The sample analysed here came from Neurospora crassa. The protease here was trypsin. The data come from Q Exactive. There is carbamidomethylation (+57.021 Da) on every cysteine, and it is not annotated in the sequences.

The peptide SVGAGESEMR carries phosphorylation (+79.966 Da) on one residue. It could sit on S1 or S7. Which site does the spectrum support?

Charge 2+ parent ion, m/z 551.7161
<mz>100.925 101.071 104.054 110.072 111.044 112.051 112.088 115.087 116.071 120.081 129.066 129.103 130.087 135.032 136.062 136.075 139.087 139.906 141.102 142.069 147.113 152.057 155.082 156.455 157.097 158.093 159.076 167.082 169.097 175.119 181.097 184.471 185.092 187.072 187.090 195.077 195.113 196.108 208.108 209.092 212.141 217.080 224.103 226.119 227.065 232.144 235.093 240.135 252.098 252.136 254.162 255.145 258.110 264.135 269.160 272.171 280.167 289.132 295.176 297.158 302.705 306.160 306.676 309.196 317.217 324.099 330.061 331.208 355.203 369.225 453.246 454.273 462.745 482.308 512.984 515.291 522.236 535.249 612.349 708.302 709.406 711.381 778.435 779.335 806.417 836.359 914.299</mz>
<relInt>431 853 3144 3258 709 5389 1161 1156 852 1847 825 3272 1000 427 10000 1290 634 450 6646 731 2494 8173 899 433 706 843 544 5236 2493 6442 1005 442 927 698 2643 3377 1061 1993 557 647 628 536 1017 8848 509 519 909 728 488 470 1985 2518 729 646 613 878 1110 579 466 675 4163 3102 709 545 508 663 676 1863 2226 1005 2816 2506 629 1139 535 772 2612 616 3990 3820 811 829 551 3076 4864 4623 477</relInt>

y6 at 708.302, y7 at 779.335 and y8 at 836.359: consistent with S1, not with S7. The peptide is S[Phospho]VGAGESEMR; the site is S1.

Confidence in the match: very high, 99%
Fragment annotation: 226.119 (b3-98) | 175.119 (y1) | 836.359 (y8) | 708.302 (y6) | 104.054 (immonium M) | 306.160 (y2) | 779.335 (y7) | 522.236 (y4) | 169.097 (b2-98) | 112.088 (immonium R-17) | 158.093 (y1-17) | 258.110 (internal-AGE) | 297.158 (b4-98) | 324.099 (b3) | 289.132 (y2-17)